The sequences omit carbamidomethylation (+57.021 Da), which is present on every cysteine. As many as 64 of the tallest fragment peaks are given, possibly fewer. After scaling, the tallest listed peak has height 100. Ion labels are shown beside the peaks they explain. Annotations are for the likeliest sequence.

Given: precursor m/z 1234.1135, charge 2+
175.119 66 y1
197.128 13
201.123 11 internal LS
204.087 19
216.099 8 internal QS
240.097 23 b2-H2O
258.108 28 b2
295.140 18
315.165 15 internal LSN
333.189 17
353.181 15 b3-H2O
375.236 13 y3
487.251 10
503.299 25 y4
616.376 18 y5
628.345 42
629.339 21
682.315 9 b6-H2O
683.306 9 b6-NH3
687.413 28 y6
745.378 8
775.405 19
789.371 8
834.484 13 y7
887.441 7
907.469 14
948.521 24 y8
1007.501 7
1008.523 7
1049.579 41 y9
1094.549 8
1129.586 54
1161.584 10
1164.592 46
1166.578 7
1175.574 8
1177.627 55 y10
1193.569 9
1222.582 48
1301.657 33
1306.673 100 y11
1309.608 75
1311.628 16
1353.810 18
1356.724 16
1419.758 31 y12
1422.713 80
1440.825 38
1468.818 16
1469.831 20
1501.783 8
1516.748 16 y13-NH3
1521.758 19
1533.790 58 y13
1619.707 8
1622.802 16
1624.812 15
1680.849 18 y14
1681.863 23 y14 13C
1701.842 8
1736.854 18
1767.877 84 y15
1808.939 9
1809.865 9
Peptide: EQLSNQSFNIEQTNFAIQTVR [99%]
PTMs: none; Theoretical neutral mass: 2466.2139 Da; Precursor mass error: -0.6 ppm; Matched intensity: 47%

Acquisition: The sample is from Schistosoma mansoni. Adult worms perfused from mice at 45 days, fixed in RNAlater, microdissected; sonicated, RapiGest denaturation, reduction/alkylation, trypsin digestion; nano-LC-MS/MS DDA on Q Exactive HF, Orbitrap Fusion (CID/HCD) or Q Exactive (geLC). Sample conditions: material: male head; time: adult, 45 days after mouse infection; sex: male. Digested with trypsin.